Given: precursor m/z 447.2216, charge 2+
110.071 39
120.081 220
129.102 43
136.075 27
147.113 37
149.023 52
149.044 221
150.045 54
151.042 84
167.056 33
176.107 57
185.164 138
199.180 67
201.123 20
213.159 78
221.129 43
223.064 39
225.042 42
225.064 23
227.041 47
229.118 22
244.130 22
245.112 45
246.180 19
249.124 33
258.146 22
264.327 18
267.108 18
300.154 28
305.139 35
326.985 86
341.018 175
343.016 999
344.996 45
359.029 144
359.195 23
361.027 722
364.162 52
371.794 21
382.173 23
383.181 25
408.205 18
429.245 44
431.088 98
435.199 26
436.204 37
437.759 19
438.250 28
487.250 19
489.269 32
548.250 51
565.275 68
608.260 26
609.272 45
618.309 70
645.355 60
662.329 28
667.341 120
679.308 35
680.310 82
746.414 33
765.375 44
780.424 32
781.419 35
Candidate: GAFEDQVK [0.90]
Precursor mass error: -0.4 ppm | Bond coverage: 5 of 7 | Precursor neutral mass: 892.429 Da
Fragment matches: 120.081 Imm-F, 618.309 y5, 765.375 y6, 129.102 y1-H2O, 147.113 y1, 489.269 y4, 246.180 y2

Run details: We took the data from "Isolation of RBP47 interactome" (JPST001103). The biological material was derived from Arabidopsis thaliana. Recorded for this sample: material: leaf; extract: anti-GFP immunoprecipitate, on-bead tryptic digest. Enzyme used for proteolysis: trypsin. The mass spectrometer was LTQ Orbitrap.